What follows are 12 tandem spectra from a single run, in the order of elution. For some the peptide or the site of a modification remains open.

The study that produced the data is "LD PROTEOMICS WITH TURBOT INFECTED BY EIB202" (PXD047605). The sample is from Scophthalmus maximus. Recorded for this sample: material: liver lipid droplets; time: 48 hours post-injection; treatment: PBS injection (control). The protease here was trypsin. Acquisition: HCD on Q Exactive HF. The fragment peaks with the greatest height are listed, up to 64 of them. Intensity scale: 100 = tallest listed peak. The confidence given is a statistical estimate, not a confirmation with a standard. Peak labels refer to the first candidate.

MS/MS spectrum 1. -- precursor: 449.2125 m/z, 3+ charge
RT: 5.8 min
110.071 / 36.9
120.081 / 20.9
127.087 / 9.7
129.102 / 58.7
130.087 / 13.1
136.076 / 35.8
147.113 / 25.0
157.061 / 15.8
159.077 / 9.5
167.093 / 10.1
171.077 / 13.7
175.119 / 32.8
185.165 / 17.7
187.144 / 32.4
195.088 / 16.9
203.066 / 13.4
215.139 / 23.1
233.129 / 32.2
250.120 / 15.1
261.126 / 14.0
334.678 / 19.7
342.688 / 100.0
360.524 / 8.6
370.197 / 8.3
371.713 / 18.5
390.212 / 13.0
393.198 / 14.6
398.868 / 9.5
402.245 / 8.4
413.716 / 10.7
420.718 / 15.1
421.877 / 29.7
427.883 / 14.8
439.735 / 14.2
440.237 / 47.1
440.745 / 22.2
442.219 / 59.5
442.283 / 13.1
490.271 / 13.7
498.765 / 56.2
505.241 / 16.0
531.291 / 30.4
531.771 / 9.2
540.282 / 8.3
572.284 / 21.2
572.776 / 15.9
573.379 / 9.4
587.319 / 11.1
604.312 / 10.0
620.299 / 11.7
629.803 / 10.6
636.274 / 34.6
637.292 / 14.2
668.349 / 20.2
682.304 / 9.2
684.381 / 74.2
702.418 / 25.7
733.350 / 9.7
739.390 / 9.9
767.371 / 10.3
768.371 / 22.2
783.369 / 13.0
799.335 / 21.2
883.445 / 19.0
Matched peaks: y(1)+ +R 175.119, y(3)+ +VQ 402.245, y(4)+ +E 531.291, y(5)+ +H 668.349, y(5)++ 334.678, y(6)+ +A 739.390, y(6)++ 370.197, y(7)++ +S 413.716, y(8)+ +G 883.445, y(8)++ 442.219, y(9)++ +L 498.765, y(10)++ +M[+15.9949] 572.284, y(11)++ +N[+0.9840] 629.803, b(2)+ +SN[+0.9840] 203.066, y(10)-CH4SO++ 540.282, imm. H 110.071
Putative peptide: SN[+0.9840]M[+15.9949]LGSAHEVQR, near certain
Mods: deamidation on N2 and oxidation on M3

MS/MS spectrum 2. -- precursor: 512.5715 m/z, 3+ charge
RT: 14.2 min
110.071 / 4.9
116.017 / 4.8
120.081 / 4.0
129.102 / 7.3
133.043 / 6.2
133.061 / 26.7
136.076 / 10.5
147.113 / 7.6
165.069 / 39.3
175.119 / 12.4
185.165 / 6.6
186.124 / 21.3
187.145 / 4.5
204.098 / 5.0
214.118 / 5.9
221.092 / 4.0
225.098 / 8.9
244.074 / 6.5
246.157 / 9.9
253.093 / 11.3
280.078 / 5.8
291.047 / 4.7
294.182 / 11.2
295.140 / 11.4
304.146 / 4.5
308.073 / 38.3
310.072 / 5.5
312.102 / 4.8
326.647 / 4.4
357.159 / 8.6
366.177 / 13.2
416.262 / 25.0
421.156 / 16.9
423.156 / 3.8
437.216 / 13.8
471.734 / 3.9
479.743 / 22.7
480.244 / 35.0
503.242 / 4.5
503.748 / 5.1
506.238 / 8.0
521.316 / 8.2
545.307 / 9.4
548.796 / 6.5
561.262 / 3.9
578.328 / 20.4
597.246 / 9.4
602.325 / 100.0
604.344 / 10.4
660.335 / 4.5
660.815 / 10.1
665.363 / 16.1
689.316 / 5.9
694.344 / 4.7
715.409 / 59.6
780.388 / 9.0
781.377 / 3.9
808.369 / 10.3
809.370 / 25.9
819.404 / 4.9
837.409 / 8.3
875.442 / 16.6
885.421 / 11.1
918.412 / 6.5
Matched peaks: y(1)+ +K 147.113, y(2)+ +F 294.182, y(5)+ +GAV 521.316, y(6)+ +G 578.328, y(7)+ +S 665.363, y(8)+ +D 780.388, y(9)+ +G 837.409, b(2)+ +DH 253.093, b(3)+ +I 366.177, b(4)+ +A 437.216, b(5)+ +C[+57.0215] 597.246, y(1)-H2O+ 129.102, y(9)-H2O+ 819.404, a(2)+ 225.098, precursor-H2O+++ 506.238, imm. H 110.071, imm. F 120.081, imm. C(cam) 133.043
Putative peptide: DHIAC[+57.0215]TGDSGGAVFK selected as M+1, near certain
Mods: carbamidomethylation on C5

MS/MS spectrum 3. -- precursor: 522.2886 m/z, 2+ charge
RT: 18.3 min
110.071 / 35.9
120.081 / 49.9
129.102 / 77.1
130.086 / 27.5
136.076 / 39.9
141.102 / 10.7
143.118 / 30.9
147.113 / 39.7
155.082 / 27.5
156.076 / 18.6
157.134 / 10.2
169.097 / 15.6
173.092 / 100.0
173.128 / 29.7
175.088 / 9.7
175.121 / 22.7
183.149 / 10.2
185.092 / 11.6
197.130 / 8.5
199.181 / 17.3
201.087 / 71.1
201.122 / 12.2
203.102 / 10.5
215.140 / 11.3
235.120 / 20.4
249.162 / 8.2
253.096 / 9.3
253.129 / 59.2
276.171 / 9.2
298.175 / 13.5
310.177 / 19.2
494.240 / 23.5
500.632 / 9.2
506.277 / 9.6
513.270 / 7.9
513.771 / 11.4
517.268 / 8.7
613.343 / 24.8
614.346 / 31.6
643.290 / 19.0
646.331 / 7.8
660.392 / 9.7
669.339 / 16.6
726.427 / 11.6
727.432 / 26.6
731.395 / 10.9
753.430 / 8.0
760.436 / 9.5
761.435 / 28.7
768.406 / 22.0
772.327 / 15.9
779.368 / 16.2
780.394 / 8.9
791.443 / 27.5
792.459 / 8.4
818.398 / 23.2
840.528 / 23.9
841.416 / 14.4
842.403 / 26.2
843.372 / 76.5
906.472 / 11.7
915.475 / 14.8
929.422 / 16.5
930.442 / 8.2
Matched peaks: y(1)+ +H 156.076, y(2)+ +P 253.129, y(5)+ +GPV 506.277, y(6)+ +Y 669.339, y(7)+ +V 768.406, y(8)+ +F 915.475, b(2)+ +KF 276.171, b(7)+ 791.443, y(2)-H2O+ 235.120, precursor-NH3++ 513.771, imm. H 110.071, imm. F 120.081, imm. Y 136.076
Putative peptide: KFVYGPVPH, near certain
Mods: none

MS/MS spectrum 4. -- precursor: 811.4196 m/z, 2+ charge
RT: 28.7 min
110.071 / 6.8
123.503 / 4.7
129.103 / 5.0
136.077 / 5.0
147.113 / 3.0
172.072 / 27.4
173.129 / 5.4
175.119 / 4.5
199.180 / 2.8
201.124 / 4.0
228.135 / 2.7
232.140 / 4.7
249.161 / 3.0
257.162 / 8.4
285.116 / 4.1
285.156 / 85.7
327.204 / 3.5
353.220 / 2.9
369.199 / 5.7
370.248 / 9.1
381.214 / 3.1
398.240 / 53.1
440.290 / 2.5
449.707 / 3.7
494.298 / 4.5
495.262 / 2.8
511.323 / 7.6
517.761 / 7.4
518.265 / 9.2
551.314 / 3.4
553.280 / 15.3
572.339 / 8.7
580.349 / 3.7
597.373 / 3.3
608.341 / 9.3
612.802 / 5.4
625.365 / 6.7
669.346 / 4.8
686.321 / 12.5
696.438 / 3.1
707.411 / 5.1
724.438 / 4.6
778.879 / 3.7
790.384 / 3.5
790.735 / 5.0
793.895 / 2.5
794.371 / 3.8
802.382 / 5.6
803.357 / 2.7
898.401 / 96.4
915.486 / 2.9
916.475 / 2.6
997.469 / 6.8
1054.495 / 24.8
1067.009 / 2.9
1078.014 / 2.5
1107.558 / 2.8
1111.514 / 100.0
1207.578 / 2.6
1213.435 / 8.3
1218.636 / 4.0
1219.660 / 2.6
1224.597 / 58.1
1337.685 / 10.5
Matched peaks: y(1)+ +R 175.119, y(2)+ +G 232.140, y(3)+ +H 369.199, y(6)+ +STE 686.321, y(8)+ +PD 898.401, y(8)++ 449.707, y(9)+ +V 997.469, y(10)+ +G 1054.495, y(11)+ +G 1111.514, y(12)+ +I 1224.597, y(12)++ 612.802, y(13)+ +I 1337.685, y(13)++ 669.346, b(2)+ +[+57.0215]-GG 172.072, b(3)+ +L 285.156, b(4)+ +I 398.240, b(5)+ +I 511.323, b(7)+ +GG 625.365, b(8)+ +V 724.438, y(12)-NH3+ 1207.578, a(3)+ 257.162, a(4)+ 370.248, a(7)+ 597.373, a(8)+ 696.438, int(IGG) 228.135, int(IGGV) 327.204, imm. H 110.071
Putative peptide: [+57.0215]-GGLIIGGVPDSTEHGR, toss-up

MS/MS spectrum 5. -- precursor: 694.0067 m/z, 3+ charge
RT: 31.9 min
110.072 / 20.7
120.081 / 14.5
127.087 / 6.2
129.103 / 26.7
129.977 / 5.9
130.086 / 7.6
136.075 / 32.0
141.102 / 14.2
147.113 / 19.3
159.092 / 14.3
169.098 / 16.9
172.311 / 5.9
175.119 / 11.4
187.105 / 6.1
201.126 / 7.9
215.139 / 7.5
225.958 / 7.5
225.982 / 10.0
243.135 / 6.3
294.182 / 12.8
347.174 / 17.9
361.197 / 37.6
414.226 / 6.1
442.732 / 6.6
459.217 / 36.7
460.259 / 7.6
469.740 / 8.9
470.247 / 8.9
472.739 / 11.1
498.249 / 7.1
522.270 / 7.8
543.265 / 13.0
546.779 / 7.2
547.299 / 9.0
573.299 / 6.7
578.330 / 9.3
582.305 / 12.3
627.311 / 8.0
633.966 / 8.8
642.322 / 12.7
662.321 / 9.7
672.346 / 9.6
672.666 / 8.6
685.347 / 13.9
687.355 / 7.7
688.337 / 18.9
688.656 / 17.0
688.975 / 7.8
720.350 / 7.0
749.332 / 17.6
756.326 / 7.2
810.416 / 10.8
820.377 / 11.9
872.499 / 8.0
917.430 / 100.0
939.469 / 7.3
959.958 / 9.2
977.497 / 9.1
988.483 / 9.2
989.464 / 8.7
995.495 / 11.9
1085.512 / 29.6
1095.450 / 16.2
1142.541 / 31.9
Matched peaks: y(1)+ +R 175.119, y(2)+ +W 361.197, y(5)+ +SWD 749.332, y(6)+ +A 820.377, y(7)+ +P 917.430, y(7)++ 459.217, y(8)+ +A 988.483, y(9)+ +P 1085.512, y(9)++ 543.265, y(10)+ +G 1142.541, b(4)+ 470.247, b(6)+ +AT 642.322, b(8)+ +PA 810.416, b(9)++ +Q 469.740, b(10)+ +G 995.495, b(10)++ 498.249, b(11)++ +P 546.779, b(12)++ +A 582.305, y(12)-H2O++ 662.321, b(6)-CH4SO+ 578.330, b(10)-H2O+ 977.497, b(12)-H2O++ 573.299, precursor-NH3+++ 688.337, int(PA-CO) 141.102, int(PA) 169.098, int(PAQGPA) 522.270, imm. W 159.092
Putative peptide: PM[+15.9949]KPATPAQGPAPASWDWR, very likely
Mods: oxidation on M2

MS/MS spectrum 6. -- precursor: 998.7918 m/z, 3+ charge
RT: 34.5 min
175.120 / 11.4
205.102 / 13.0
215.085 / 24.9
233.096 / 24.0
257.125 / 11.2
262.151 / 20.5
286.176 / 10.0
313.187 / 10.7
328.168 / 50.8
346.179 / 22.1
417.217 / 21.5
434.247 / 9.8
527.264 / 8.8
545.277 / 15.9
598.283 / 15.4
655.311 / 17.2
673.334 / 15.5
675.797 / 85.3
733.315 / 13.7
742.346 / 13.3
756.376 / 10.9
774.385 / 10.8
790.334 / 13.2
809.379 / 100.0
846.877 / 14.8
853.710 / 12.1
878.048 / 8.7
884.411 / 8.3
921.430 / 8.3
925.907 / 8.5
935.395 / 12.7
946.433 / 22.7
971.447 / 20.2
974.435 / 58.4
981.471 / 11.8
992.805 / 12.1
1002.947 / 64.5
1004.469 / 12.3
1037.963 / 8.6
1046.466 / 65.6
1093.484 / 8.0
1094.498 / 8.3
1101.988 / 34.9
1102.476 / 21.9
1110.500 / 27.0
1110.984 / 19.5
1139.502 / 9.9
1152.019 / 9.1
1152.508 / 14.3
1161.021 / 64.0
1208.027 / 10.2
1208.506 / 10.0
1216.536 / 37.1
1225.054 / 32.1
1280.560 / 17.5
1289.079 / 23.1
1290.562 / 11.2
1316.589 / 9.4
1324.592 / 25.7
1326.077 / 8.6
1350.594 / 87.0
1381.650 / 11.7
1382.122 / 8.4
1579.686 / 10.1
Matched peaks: y(1)+ +R 175.120, y(2)+ +S 262.151, y(5)+ +YTE 655.311, y(7)+ +PG 809.379, y(8)+ +H 946.433, y(11)+ +PC[+57.0215]F 1350.594, y(11)++ 675.797, y(12)++ +D 733.315, y(13)+ +N 1579.686, y(13)++ 790.334, y(14)++ +I 846.877, y(16)++ +GT 925.907, y(17)++ +P 974.435, y(18)++ +G 1002.947, y(19)++ +S 1046.466, y(20)++ +Q 1110.500, y(21)++ +T 1161.021, y(22)++ +Q 1225.054, y(23)++ +Q 1289.079, y(24)++ +A 1324.592, b(2)+ +MT 233.096, b(3)+ +L 346.179, b(4)+ +A 417.217, b(5)+ +Q 545.277, b(6)+ +Q 673.334, b(7)+ +T 774.385, y(19)-NH3++ 1037.963, y(20)-NH3++ 1101.988, y(21)-H2O++ 1152.019, y(21)-NH3++ 1152.508, y(22)-NH3++ 1216.536, y(23)-NH3++ 1280.560, b(2)-H2O+ 215.085, b(3)-H2O+ 328.168, b(5)-H2O+ 527.264, b(7)-H2O+ 756.376, b(9)-H2O+ 971.447, a(2)+ 205.102, int(QQ) 257.125, int(TLA) 286.176, int(LAQ) 313.187, int(PGTIND) 598.283
Putative peptide: MTLAQQTQSGPGTINDPC[+57.0215]FHPGYTESR selected as M+1, near certain
Mods: carbamidomethylation on C18

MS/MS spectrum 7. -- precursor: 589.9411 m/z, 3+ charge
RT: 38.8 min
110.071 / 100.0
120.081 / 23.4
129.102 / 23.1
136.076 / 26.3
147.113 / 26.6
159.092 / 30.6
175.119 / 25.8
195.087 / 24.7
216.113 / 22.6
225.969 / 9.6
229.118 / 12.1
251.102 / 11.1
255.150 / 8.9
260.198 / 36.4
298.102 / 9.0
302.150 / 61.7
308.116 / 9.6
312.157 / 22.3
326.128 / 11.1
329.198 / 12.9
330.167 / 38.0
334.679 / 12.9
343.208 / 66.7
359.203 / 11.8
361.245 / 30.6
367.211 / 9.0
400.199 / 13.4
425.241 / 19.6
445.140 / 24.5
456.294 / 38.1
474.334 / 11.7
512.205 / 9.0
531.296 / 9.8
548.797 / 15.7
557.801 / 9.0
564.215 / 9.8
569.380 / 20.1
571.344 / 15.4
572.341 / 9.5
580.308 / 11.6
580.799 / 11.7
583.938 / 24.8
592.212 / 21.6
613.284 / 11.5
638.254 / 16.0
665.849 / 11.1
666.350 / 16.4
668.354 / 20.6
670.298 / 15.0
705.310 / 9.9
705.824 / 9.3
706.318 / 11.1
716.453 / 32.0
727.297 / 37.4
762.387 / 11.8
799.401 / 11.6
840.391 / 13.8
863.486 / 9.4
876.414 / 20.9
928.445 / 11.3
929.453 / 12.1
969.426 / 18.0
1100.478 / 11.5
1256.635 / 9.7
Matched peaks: y(2)+ +PW 302.150, y(4)+ +TK 531.296, y(5)+ +H 668.354, y(5)++ 334.679, y(6)+ +M 799.401, y(6)++ 400.199, y(7)+ +E 928.445, b(2)+ +HG 195.087, b(3)+ +M 326.128, b(4)+ +W 512.205, b(7)+ +GSA 727.297, b(8)+ +L 840.391, b(9)+ +E 969.426, b(10)+ +M 1100.478, b(3)-H2O+ 308.116, b(6)-H2O+ 638.254, precursor-H2O+++ 583.938, int(HTK) 367.211, imm. H 110.071, imm. W 159.092, y(7)+ 13C 929.453
Putative peptide: HGMWGSALEMHTKPW, near certain
Mods: none

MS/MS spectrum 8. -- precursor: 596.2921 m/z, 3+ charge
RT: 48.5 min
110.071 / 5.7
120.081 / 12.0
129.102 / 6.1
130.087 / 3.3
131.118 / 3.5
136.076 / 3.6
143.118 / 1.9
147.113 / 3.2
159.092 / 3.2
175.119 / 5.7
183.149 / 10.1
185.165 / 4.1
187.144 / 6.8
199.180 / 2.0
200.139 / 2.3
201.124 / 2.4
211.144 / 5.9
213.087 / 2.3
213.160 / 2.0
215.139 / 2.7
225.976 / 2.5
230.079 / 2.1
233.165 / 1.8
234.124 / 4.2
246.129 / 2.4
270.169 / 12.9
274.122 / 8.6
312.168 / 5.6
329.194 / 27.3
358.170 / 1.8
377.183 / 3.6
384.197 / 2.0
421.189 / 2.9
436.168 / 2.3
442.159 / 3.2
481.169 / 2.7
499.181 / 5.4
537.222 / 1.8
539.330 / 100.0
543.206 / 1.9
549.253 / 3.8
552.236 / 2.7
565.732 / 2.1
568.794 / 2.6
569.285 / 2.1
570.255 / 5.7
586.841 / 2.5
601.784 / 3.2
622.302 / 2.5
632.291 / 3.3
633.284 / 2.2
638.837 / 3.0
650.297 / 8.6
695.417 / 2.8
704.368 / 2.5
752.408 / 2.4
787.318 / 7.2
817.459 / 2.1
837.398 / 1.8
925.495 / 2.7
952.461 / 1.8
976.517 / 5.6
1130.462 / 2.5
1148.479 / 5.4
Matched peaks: y(1)+ +R 175.119, y(3)+ +PG 329.194, y(5)+ +PI 539.330, y(5)++ 270.169, y(7)+ +GV 695.417, y(12)++ 568.794, b(2)+ +LC[+57.0215] 274.122, b(3)+ +F 421.189, b(4)+ +Q 549.253, b(5)+ +T 650.297, b(11)+ 1148.479, y(3)-NH3+ 312.168, b(5)-H2O+ 632.291, b(11)-H2O+ 1130.462, a(2)+ 246.129, a(5)+ 622.302, int(PI-CO) 183.149, int(PI) 211.144, int(PD) 213.087, int(GN[+0.9840]G) 230.079, int(FQT) 377.183, int(C[+57.0215]FQ) 436.168, int(PDGN[+0.9840]G) 442.159, int(PDGN[+0.9840]GG) 499.181, imm. F 120.081
Putative peptide: LC[+57.0215]FQTPDGN[+0.9840]GGVPIPGR selected as M+1, very likely
Mods: carbamidomethylation on C2 and deamidation on N9 | Taxon: Scophthalmus maximus

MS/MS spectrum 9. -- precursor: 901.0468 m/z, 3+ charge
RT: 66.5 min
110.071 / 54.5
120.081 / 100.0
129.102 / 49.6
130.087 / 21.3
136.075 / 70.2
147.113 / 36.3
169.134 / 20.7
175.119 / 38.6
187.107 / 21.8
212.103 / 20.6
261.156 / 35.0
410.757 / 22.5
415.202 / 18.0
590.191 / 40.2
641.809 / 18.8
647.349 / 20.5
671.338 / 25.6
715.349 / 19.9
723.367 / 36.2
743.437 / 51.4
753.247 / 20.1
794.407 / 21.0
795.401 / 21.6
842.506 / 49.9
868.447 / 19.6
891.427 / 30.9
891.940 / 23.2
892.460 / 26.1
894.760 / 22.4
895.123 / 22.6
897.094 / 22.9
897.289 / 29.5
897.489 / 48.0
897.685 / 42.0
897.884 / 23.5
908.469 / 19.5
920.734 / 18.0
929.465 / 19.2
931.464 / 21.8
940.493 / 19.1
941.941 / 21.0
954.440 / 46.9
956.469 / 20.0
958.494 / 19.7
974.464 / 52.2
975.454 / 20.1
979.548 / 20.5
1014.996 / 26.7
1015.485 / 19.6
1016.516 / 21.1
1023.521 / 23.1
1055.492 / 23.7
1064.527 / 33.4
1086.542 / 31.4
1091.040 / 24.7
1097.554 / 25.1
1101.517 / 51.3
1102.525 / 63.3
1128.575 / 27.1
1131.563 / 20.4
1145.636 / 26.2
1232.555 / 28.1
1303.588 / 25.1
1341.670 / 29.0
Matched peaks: y(1)+ +K 147.113, y(3)+ +GG 261.156, y(7)+ 723.367, y(8)+ +A 794.407, y(9)+ +C[+57.0215] 954.440, y(10)+ +F 1101.517, y(11)+ +M 1232.555, y(12)+ +A 1303.588, y(19)++ 1055.492, b(5)+ 590.191, b(6)+ +Y 753.247, y(1)-H2O+ 129.102, y(1)-NH3+ 130.087, y(2)-NH3+ 187.107, int(PGM[+15.9949]I) 415.202, imm. F 120.081, imm. Y 136.075, y(10)+ 13C 1102.525
Putative peptide: DC[+57.0215]ENAYPGM[+15.9949]ITQAMFC[+57.0215]AGYLEGGK selected as M+2, toss-up; else DC[+57.0215]ENAYP[+15.9949]GMITQAMFC[+57.0215]AGYLEGGK selected as M+2, long shot

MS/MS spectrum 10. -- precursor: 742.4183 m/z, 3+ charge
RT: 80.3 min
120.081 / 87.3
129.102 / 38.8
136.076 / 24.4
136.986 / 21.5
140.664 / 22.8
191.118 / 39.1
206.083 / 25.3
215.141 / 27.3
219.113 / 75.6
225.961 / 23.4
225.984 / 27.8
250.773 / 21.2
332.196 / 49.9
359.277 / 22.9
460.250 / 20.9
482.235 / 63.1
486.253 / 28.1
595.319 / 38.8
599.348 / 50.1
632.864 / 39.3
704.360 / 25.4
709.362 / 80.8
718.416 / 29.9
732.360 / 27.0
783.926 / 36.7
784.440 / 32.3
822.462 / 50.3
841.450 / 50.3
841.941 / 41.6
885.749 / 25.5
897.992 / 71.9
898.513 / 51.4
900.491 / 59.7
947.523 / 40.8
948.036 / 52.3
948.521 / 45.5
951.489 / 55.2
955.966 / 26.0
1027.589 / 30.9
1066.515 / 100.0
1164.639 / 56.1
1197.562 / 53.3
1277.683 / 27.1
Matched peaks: y(5)+ 599.348, y(9)+ 1027.589, y(10)+ +H 1164.639, y(14)++ 783.926, y(15)++ +N[+0.9840] 841.450, y(16)++ +L 897.992, y(17)++ +V 947.523, b(2)+ +AF 219.113, b(3)+ +I 332.196, b(9)+ 948.521, a(2)+ 191.118, imm. F 120.081
Putative peptide: AFIVLN[+0.9840]AAFLHDTVLPVVER, very likely
Mods: deamidation on N6

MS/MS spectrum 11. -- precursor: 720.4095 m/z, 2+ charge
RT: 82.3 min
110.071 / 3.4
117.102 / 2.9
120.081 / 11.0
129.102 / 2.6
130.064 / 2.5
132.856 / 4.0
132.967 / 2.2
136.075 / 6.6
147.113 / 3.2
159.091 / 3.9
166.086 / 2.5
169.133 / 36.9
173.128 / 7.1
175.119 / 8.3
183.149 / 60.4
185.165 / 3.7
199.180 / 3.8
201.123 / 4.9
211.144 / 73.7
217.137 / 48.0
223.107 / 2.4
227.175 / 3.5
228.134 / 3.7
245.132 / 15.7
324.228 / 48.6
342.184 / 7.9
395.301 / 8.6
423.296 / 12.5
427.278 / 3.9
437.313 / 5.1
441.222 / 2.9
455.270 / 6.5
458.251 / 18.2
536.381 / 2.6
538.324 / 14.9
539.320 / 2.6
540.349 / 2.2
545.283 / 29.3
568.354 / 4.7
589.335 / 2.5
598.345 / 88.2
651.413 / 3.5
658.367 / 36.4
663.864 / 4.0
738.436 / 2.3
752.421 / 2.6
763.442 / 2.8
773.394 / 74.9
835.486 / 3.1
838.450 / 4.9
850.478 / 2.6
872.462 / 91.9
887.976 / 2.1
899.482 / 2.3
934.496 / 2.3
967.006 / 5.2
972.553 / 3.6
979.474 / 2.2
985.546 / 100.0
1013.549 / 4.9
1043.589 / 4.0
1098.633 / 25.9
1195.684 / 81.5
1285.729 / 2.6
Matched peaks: y(1)+ +R 175.119, y(3)+ +PW 458.251, y(4)+ +S 545.283, y(5)+ +L 658.367, y(6)+ +D 773.394, y(7)+ +V 872.462, y(8)+ +L 985.546, y(9)+ +L 1098.633, y(10)+ +P 1195.684, y(10)++ 598.345, y(11)++ +M 663.864, b(2)+ +LM 245.132, b(3)+ +P 342.184, b(4)+ +L 455.270, b(5)+ +L 568.354, y(3)-NH3+ 441.222, y(10)-H2O++ 589.335, a(2)+ 217.137, int(LS-CO) 173.128, int(PL-CO) 183.149, int(LL-CO) 199.180, int(LS) 201.123, int(PL) 211.144, int(LL) 227.175, int(PLL) 324.228, int(PLLV) 423.296, int(PLLVD) 538.324, imm. W 159.091
Putative peptide: LMPLLVDLSPWR, near certain
Mods: none

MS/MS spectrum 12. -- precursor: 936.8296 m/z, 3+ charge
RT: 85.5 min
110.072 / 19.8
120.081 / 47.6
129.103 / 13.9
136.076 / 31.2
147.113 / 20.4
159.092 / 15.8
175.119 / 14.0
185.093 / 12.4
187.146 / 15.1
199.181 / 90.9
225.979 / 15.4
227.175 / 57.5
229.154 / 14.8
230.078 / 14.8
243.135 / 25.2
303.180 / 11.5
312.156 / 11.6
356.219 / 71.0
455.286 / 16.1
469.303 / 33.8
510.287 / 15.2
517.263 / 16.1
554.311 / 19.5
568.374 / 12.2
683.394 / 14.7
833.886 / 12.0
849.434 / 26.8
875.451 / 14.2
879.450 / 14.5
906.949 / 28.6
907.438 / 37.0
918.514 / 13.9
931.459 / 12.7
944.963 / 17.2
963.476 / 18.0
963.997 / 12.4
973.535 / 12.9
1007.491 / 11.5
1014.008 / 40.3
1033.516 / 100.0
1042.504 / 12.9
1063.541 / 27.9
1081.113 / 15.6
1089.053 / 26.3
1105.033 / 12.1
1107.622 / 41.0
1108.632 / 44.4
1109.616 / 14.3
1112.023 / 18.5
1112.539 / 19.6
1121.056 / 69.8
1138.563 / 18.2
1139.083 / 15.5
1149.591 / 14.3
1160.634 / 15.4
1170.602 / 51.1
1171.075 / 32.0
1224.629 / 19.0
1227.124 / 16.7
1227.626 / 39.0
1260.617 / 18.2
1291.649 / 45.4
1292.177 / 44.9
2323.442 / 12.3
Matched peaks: y(1)+ +K 147.113, y(7)+ 849.434, y(9)+ +PS 1033.516, y(9)++ 517.263, y(16)++ 906.949, y(17)++ +L 963.476, y(18)++ +T 1014.008, y(19)++ +V 1063.541, y(20)++ +D 1121.056, y(21)++ +V 1170.602, y(22)++ +L 1227.124, y(23)++ +E 1291.649, b(2)+ +LI 227.175, b(3)+ +E 356.219, b(4)+ +L 469.303, b(5)+ +V 568.374, b(6)+ +D 683.394, y(1)-H2O+ 129.103, y(20)-CH4SO++ 1089.053, y(20)-NH3++ 1112.539, a(2)+ 199.181, int(PS) 185.093, int(IE) 243.135, int(IELV) 455.286, imm. F 120.081, y(22)++ 13C 1227.626
Putative peptide: LIELVDVTLPIM[+15.9949]ADTLPSPFSEEIK plus a sodium ion in place of a proton (+21.982 Da), site not determined, toss-up